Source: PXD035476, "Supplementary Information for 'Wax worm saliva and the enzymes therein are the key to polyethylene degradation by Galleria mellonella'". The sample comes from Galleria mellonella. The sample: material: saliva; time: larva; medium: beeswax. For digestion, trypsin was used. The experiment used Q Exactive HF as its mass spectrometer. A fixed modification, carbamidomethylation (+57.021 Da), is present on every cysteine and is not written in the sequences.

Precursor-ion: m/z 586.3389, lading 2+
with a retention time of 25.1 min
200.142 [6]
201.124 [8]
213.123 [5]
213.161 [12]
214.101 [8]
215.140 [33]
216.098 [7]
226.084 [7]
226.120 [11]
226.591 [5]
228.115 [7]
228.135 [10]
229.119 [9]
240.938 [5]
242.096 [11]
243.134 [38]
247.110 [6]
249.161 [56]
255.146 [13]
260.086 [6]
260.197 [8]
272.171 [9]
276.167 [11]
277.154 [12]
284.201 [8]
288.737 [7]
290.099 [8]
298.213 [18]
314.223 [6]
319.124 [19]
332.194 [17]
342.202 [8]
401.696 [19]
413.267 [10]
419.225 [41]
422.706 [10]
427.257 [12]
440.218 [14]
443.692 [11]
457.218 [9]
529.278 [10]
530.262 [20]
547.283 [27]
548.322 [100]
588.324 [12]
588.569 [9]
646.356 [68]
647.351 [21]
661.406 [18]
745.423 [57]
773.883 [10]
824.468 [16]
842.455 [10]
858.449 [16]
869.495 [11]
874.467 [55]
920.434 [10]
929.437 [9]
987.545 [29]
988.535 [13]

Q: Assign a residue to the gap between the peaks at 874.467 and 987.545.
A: For a gap of 113.078, the match is leucine or isoleucine (L/I), with residue mass 113.084.

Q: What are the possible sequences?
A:
  ALLEVVQSGQK, probability 99%

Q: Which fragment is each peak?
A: 298.213 -> b3, 332.194 -> y3, 342.202 -> internal-LEV, 419.225 -> y4, 427.257 -> b4, 529.278 -> y5-H2O, 530.262 -> y5-NH3, 547.283 -> y5, 646.356 -> y6, 745.423 -> y7, 874.467 -> y8, 987.545 -> y9

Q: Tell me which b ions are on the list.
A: b3 and b4.

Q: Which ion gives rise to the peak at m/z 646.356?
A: At m/z 646.356 the ion is y6, which denotes the last 6 residues (VQSGQK), charge 1+.